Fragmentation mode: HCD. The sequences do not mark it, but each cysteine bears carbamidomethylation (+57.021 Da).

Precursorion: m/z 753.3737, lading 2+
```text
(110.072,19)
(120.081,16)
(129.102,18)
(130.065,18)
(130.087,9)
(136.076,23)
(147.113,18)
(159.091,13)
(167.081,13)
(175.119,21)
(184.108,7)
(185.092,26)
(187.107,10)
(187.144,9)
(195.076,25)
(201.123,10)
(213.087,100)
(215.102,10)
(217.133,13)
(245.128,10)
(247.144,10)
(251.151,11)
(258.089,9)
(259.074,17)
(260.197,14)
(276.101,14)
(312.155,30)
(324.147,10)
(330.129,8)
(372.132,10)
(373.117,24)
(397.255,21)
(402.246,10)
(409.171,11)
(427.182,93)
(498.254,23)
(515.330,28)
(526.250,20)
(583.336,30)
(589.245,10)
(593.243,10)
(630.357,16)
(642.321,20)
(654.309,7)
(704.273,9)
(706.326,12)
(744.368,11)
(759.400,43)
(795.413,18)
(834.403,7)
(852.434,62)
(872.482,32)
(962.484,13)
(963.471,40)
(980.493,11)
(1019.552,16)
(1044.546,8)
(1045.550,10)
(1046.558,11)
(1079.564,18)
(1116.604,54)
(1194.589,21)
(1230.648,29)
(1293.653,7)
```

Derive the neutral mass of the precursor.
By the relation M = (m/z − 1.00728) × 2, M is 1504.733 Da.

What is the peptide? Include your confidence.
PDVN(+0.98)VQGPDWHLK
Posterior probability: 0.99

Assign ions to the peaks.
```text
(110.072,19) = imm. H
(120.081,16) = ?
(129.102,18) = y1-18
(130.065,18) = ?
(130.087,9) = y1-17
(136.076,23) = ?
(147.113,18) = y1
(159.091,13) = imm. W
(167.081,13) = ?
(175.119,21) = ?
(184.108,7) = ?
(185.092,26) = a2
(187.107,10) = internal DV-28
(187.144,9) = ?
(195.076,25) = b2-18
(201.123,10) = ?
(213.087,100) = b2
(215.102,10) = internal DV
(217.133,13) = ?
(245.128,10) = ?
(247.144,10) = ?
(251.151,11) = internal HL
(258.089,9) = ?
(259.074,17) = ?
(260.197,14) = y2
(276.101,14) = ?
(312.155,30) = b3
(324.147,10) = internal WH
(330.129,8) = internal DVN(+0.98)
(372.132,10) = ?
(373.117,24) = ?
(397.255,21) = y3
(402.246,10) = ?
(409.171,11) = b4-18
(427.182,93) = b4
(498.254,23) = a5
(515.330,28) = ?
(526.250,20) = b5
(583.336,30) = y4
(589.245,10) = ?
(593.243,10) = ?
(630.357,16) = ?
(642.321,20) = ?
(654.309,7) = b6
(704.273,9) = ?
(706.326,12) = ?
(744.368,11) = p-18^2+
(759.400,43) = ?
(795.413,18) = y6
(834.403,7) = ?
(852.434,62) = y7
(872.482,32) = ?
(962.484,13) = y8-18
(963.471,40) = y8-17
(980.493,11) = y8
(1019.552,16) = ?
(1044.546,8) = ?
(1045.550,10) = ?
(1046.558,11) = ?
(1079.564,18) = y9
(1116.604,54) = ?
(1194.589,21) = y10
(1230.648,29) = ?
(1293.653,7) = y11
```